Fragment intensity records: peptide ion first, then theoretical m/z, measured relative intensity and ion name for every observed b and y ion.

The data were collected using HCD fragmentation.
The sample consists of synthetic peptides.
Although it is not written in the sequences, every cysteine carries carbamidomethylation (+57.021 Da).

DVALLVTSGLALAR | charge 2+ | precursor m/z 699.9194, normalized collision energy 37
175.119 23 y1
215.103 51 b2
246.156 8 y2
286.140 100 b3
359.240 3 y3
399.224 35 b4
430.277 4 y4
512.308 8 b5
600.383 33 y6
687.415 37 y7
788.462 67 y8
887.531 65 y9
1000.615 49 y10
1113.699 9 y11
1184.736 5 y12

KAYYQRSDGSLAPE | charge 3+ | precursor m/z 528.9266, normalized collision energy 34
148.060 30 y1
200.139 6 b2
245.113 100 y2
316.150 2 y3
363.203 1 b3
405.716 1 b6 2+
526.266 1 b4
535.257 1 b9 2+
578.773 10 b10 2+
635.315 9 b11 2+
670.833 8 b12 2+
1012.485 1 b8
1069.506 1 b9
1156.538 1 b10

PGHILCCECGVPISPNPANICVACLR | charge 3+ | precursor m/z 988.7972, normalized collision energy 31
155.081 5 b2
175.119 16 y1
292.140 15 b3
405.224 11 b4
448.234 12 y3
518.309 17 b5
519.271 17 y4
564.225 8 b9 2+
587.297 43 y10 2+
592.736 26 b10 2+
618.339 11 y5
642.270 17 b11 2+
644.318 5 y11 2+
678.339 12 b6
692.845 41 y12 2+
736.361 18 y13 2+
778.370 63 y6
841.429 26 y15 2+
891.454 23 y7
967.412 13 b8
1005.497 30 y8
1076.534 11 y9
1127.443 5 b9
1173.587 79 y10
1184.465 36 b10
1283.533 100 b11
1287.630 13 y11
1384.682 67 y12
1471.714 24 y13
1493.670 13 b13
1580.702 14 b14
1681.851 15 y15

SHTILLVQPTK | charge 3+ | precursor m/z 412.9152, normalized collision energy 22
147.113 15 y1
173.110 2 y3 2+
225.098 6 b2
237.140 4 y4 2+
248.160 11 y2
276.661 2 b5 2+
286.674 15 y5 2+
326.146 8 b3
333.203 7 b6 2+
343.216 7 y6 2+
345.213 94 y3
382.737 9 b7 2+
439.230 42 b4
473.272 34 y4
552.314 100 b5
572.340 79 y5
575.353 2 y10 2+
665.398 89 b6
685.424 32 y6
764.466 14 b7

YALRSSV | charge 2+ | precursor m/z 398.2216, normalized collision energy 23
118.086 5 y1
205.118 2 y2
235.108 21 b2
281.171 1 y5 2+
292.150 1 y3
296.166 1 b5 2+
316.690 1 y6 2+
339.682 1 b6 2+
348.192 1 b3
448.251 11 y4
504.293 3 b4
561.336 100 y5
591.325 2 b5
632.373 91 y6
678.357 8 b6

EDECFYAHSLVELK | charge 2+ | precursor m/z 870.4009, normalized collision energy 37
147.113 97 y1
245.077 64 b2
260.197 100 y2
374.119 38 b3
389.239 32 y3
413.245 5 y7 2+
488.308 31 y4
534.150 16 b4
601.392 24 y5
681.218 9 b5
688.424 56 y6
825.483 53 y7
844.282 5 b6
896.520 58 y8
915.319 5 b7
1052.378 9 b8
1059.583 49 y9
1139.410 21 b9
1206.652 18 y10
1252.494 14 b10
1351.562 6 b11

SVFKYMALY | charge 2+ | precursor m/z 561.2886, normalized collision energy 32
182.081 100 y1
187.108 23 b2
295.165 21 y2
334.176 5 b3
366.202 1 y3
414.210 1 b7 2+
462.271 3 b4
497.243 1 y4
625.334 9 b5
660.306 1 y5
756.375 15 b6
788.401 5 y6
827.412 47 b7
935.470 22 y7
940.496 13 b8

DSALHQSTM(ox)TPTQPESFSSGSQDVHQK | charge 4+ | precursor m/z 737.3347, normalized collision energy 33
147.113 23 y1
203.066 8 b2
252.133 6 y6 3+
274.103 9 b3
275.171 22 y2
412.230 34 y3
421.212 8 y7 2+
449.723 11 y8 2+
511.299 21 y4
511.571 12 y14 3+
524.246 10 b5
536.755 13 y10 2+
610.289 20 y11 2+
620.290 17 y17 3+
626.326 27 y5
652.305 21 b6
653.805 9 y12 2+
739.337 18 b7
754.384 12 y6
766.852 100 y14 2+
840.385 22 b8
841.416 21 y7
898.438 36 y8
929.932 22 y17 2+
980.456 13 y18 2+
985.470 44 y9
987.420 19 b9
1072.502 38 y10
1088.468 28 b10
1306.602 10 y12
1532.698 17 y14

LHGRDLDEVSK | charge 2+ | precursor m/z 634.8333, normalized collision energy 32
147.113 37 y1
234.145 97 y2
251.150 31 b2
333.213 22 y3
404.209 15 b7 2+
462.256 21 y4
464.273 3 b4
468.730 48 b8 2+
509.762 2 y9 2+
518.265 14 b9 2+
561.781 13 b10 2+
577.283 2 y5
578.291 33 y10 2+
579.300 16 b5
690.367 3 y6
692.384 5 b6
805.394 2 y7
807.411 59 b7
936.453 100 b8
1018.516 26 y9
1035.522 45 b9
1122.554 12 b10

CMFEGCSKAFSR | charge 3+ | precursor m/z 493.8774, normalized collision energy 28
175.119 2 y1
262.151 1 y2
292.078 9 b2
304.679 1 y5 2+
348.195 1 y6 2+
409.219 3 y3
428.211 2 y7 2+
439.147 3 b3
456.721 25 y8 2+
480.257 9 y4
521.243 23 y9 2+
568.189 1 b4
594.777 100 y10 2+
608.352 2 y5
625.211 1 b5
660.297 15 y11 2+
695.383 4 y6
855.414 1 y7
912.436 6 y8
1041.478 1 y9

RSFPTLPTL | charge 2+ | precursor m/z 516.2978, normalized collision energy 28
132.102 5 y1
233.150 6 y2
244.140 1 b2
295.158 1 b5 2+
330.202 47 y3
351.700 1 b6 2+
391.209 2 b3
400.227 1 b7 2+
443.286 1 y4
450.751 2 b8 2+
488.262 1 b4
589.309 11 b5
702.393 100 b6
900.494 8 b8

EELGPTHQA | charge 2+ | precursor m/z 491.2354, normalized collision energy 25
259.092 100 b2
277.140 26 y5 2+
610.294 73 y6
723.378 44 y7

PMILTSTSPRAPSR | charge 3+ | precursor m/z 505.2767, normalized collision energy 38
175.119 45 y1
229.101 63 b2
342.185 15 b3
359.204 7 y3
430.241 7 y4
436.241 4 y8 2+
479.757 15 y9 2+
530.281 52 y10 2+
556.316 3 b5
578.313 7 b11 2+
586.823 90 y11 2+
643.365 100 y12 2+
708.885 62 y13 2+
871.474 3 y8
958.506 3 y9
1059.554 5 y10
1155.619 5 b11